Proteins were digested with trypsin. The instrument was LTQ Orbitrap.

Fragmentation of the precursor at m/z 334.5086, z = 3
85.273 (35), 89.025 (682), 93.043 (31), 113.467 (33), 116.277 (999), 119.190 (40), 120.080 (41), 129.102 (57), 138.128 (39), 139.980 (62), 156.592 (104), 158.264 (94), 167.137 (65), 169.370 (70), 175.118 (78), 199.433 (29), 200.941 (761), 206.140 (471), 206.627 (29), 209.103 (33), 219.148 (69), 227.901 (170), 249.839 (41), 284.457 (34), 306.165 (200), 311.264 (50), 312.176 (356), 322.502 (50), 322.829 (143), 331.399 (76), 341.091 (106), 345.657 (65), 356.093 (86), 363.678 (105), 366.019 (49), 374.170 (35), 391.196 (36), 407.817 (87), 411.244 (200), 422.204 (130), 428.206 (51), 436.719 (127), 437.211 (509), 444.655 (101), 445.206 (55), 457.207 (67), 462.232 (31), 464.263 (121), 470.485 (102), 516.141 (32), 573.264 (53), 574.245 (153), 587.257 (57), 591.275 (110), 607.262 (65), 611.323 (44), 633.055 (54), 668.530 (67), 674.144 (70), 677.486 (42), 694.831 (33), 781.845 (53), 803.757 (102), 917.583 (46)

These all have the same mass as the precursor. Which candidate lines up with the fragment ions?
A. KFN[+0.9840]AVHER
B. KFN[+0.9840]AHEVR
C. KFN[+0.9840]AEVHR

Select C (KFN[+0.9840]AEVHR). Matched b and y ions stand at 7 for A, 7 for B and 11 for C.

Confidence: very strong, 99%
Peaks accounted for:
y7^2+ 437.211
y2 312.176
y3 411.244
y5^2+ 306.165
b5-NH3 574.245
b5 591.275
y6^2+ 363.678
y2^2+ 156.592
y1 175.118
b4-NH3 445.206
b5-H2O 573.264
y7-H2O^2+ 428.206
y5 611.323
Imm-F 120.080
b3 391.196
b3-NH3 374.170
b4 462.232